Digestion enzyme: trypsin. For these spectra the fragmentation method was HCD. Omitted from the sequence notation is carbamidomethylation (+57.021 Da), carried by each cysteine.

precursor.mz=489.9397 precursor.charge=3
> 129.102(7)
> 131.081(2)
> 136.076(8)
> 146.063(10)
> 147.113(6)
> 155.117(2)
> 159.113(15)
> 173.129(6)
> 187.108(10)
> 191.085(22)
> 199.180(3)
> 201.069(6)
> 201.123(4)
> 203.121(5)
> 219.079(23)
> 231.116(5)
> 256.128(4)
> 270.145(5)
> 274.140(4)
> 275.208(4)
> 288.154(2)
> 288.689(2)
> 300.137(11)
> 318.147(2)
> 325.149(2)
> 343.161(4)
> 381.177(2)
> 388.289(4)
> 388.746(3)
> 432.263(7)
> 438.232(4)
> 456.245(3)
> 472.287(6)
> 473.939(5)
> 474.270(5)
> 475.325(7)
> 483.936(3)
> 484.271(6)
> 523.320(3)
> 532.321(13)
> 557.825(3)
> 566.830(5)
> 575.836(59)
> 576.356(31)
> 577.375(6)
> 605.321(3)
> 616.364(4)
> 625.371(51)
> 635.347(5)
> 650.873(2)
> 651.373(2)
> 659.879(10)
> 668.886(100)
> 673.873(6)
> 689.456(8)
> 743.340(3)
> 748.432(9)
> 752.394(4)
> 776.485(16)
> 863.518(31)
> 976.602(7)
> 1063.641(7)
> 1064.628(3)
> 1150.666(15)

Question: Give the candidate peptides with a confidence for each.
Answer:
#1 MSVSSLSSITSLKK | 99%

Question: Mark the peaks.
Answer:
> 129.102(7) y(1)-18
> 131.081(2) unassigned
> 136.076(8) unassigned
> 146.063(10) unassigned
> 147.113(6) y(1)
> 155.117(2) unassigned
> 159.113(15) SV-28 internal
> 173.129(6) SL-28 internal
> 187.108(10) SV internal
> 191.085(22) a(2)
> 199.180(3) unassigned
> 201.069(6) b(2)-18
> 201.123(4) SL internal
> 203.121(5) unassigned
> 219.079(23) b(2)
> 231.116(5) unassigned
> 256.128(4) SVS-18 internal
> 270.145(5) SSL-18 internal
> 274.140(4) SVS internal
> 275.208(4) y(2)
> 288.154(2) SSL internal
> 288.689(2) y(5)^2
> 300.137(11) b(3)-18
> 318.147(2) b(3)
> 325.149(2) unassigned
> 343.161(4) unassigned
> 381.177(2) unassigned
> 388.289(4) y(3)
> 388.746(3) y(7)^2
> 432.263(7) y(8)^2
> 438.232(4) unassigned
> 456.245(3) unassigned
> 472.287(6) unassigned
> 473.939(5) unassigned
> 474.270(5) unassigned
> 475.325(7) y(4)
> 483.936(3) precursor-18^3
> 484.271(6) unassigned
> 523.320(3) y(10)-18^2
> 532.321(13) y(10)^2
> 557.825(3) unassigned
> 566.830(5) y(11)-18^2
> 575.836(59) y(11)^2
> 576.356(31) unassigned
> 577.375(6) unassigned
> 605.321(3) unassigned
> 616.364(4) y(12)-18^2
> 625.371(51) y(12)^2
> 635.347(5) unassigned
> 650.873(2) unassigned
> 651.373(2) unassigned
> 659.879(10) y(13)-18^2
> 668.886(100) y(13)^2
> 673.873(6) unassigned
> 689.456(8) y(6)
> 743.340(3) unassigned
> 748.432(9) unassigned
> 752.394(4) unassigned
> 776.485(16) y(7)
> 863.518(31) y(8)
> 976.602(7) y(9)
> 1063.641(7) y(10)
> 1064.628(3) unassigned
> 1150.666(15) y(11)

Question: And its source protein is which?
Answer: DNA repair and recombination protein RAD54-like (RAD54L, Q92698), residues 442 to 455.